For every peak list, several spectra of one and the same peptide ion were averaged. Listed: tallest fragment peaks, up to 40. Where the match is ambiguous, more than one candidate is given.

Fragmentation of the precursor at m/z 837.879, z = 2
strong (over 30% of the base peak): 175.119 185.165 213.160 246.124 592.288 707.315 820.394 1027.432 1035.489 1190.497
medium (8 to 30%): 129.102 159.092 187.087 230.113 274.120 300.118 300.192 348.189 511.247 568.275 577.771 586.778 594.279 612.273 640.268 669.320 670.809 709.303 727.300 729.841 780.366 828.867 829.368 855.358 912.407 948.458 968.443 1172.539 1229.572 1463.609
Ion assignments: y1 (175.119), int(TQ) (230.113), b3-H2O (300.118), y10-H2O++ (577.771), y10++ (586.778), y5 (592.288), a6 (612.273), b6 (640.268), y12-NH3++ (670.809), y6 (707.315), b7 (727.300), y13++ (729.841), y14++ (780.366), y7 (820.394), p-H2O++ (828.867), p-NH3++ (829.368), b8 (855.358), y8 (948.458), b9 (968.443), y9 (1035.489), y10 (1172.539), y11 (1229.572)
ID: DTTQGHSQIN(deam)GC(cam)TVR (0.99)
Calculated monoisotopic mass: 1673.7427 Da | Intensity explained: 58% | Backbone bonds with an ion: 10 of 14 | Protein: Tryptophanase (tnaA, P0A853) | Taxon: Escherichia coli

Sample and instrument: organism=Escherichia coli. Fragmentation type: HCD.